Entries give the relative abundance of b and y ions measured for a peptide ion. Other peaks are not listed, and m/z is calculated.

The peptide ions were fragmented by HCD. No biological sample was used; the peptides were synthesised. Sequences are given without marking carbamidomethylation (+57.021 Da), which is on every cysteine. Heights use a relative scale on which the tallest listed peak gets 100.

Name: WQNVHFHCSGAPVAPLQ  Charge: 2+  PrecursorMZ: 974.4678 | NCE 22
147.076=14 [y1+]
260.160=4 [y2+]
357.213=100 [y3+]
428.250=38 [y4+]
429.188=2 [b3+]
528.257=5 [b4+]
624.372=32 [y6+]
662.786=7 [b11++]
665.315=3 [b5+]
711.312=3 [b12++]
760.846=18 [b13++]
796.365=57 [b14++]
812.384=4 [b6+]
817.399=4 [y15++]
844.891=11 [b15++]
901.433=55 [b16++]
949.443=4 [b7+]
1109.473=4 [b8+]
1136.552=4 [y11+]
1283.620=4 [y12+]
1324.564=59 [b11+]
1420.679=4 [y13+]
1520.685=32 [b13+]
1591.722=100 [b14+]
1633.790=5 [y15+]

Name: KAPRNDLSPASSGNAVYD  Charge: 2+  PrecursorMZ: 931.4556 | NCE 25
297.108=8 [y2+]
396.177=3 [y3+]
682.363=10 [b6+]
698.352=13 [b14++]
733.871=57 [b15++]
783.405=100 [b16++]
795.447=6 [b7+]
831.890=19 [y16++]
864.937=50 [b17++]
867.408=6 [y17++]
882.479=17 [b8+]
980.432=18 [y10+]
1050.569=8 [b10+]
1137.601=3 [b11+]
1281.655=3 [b13+]

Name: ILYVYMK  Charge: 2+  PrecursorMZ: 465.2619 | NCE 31
147.113=19 [y1+]
227.175=27 [b2+]
278.153=33 [y2+]
352.178=1 [y5++]
390.239=2 [b3+]
408.720=1 [y6++]
441.217=60 [y3+]
540.285=25 [y4+]
703.348=100 [y5+]
816.432=43 [y6+]